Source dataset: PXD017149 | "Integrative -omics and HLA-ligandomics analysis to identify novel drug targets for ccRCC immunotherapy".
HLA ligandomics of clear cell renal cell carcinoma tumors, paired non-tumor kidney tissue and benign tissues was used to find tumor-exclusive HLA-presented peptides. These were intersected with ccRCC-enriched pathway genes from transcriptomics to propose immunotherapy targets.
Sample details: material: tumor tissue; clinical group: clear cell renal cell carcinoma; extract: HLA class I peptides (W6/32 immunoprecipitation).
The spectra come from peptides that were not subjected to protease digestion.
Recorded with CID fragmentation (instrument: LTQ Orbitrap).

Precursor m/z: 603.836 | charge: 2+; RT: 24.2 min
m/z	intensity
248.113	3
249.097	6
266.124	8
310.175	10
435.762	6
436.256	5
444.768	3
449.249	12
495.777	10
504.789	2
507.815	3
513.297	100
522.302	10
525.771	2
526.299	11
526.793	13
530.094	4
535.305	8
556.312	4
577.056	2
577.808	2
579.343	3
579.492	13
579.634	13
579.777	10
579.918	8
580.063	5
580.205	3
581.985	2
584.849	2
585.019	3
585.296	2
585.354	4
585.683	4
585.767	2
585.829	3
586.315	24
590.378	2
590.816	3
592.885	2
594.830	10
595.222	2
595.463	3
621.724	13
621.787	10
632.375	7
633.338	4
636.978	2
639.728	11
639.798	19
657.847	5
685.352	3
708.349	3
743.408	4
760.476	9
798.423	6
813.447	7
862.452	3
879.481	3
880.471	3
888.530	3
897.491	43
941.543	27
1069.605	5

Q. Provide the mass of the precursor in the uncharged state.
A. By the relation M = (m/z − 1.00728) × 2, M is 1205.657 Da.

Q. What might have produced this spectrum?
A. HQKKEFVKY (prob. 99%)

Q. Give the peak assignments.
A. 310.175 y(2), 556.312 y(4), 685.352 y(5), 813.447 y(6), 941.543 y(7), 1069.605 y(8), 535.305 y(8)^2, 266.124 b(2), 798.423 b(6), 897.491 b(7), 449.249 b(7)^2, 513.297 b(8)^2, 526.299 y(8)-H2O^2, 526.793 y(8)-NH3^2, 248.113 b(2)-H2O, 249.097 b(2)-NH3, 879.481 b(7)-H2O, 880.471 b(7)-NH3, 504.789 b(8)-NH3^2, 594.830 prec-H2O^2

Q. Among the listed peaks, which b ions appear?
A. b2, b6, b7 and b8.

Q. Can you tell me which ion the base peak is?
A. The annotation at m/z 513.297 is b(8)^2, which stands for the first 8 residues (HQKKEFVK), charge 2+.